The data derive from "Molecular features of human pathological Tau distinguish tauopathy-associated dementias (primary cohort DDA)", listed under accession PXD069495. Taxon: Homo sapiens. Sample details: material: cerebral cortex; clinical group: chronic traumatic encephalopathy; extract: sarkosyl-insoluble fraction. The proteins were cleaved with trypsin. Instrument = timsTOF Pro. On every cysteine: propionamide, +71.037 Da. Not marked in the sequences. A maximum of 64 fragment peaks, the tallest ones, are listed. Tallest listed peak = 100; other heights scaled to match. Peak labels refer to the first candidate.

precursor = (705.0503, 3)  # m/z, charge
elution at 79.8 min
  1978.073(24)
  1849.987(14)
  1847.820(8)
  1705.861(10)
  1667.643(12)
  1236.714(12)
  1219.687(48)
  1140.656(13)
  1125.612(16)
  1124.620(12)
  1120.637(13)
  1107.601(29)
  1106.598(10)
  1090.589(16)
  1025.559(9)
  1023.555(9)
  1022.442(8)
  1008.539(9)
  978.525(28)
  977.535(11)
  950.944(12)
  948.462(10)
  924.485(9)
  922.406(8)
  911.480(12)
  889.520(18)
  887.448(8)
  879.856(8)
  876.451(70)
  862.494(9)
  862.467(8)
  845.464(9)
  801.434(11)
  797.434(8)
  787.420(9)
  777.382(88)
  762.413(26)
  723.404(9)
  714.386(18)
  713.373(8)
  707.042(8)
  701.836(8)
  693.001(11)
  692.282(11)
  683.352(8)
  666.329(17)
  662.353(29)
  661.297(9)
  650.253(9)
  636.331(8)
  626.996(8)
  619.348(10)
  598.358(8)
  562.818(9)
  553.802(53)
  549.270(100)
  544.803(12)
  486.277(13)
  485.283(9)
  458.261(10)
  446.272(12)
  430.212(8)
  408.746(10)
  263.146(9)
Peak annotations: 430.212 = y8-NH3++ | 549.270 = y5 | 553.802 = b10-H2O++ | 562.818 = b10++ | 598.358 = y6-CH4SO | 619.348 = b11++ | 662.353 = y6 | 683.352 = b6 | 777.382 = y7 | 876.451 = y8 | 924.485 = b17-H2O++ | 1023.555 = b9 | 1090.589 = y10 | 1106.598 = b10-H2O | 1107.601 = b10-NH3 | 1124.620 = b10 | 1219.687 = b11-H2O
ID: VYSPHVLNLTLVDLPGM[Oxidation]TK
Probability: 0.90
Mods: oxidation on M17 | Mass error: +0.1 ppm | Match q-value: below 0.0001 | Source protein: Dynamin-1 (DNM1, Q05193) | Position in protein: 124-142 | Precursor neutral mass: 2112.129 Da | Residues whose order the peaks leave open: V1-V6, L7-L9, P15-K19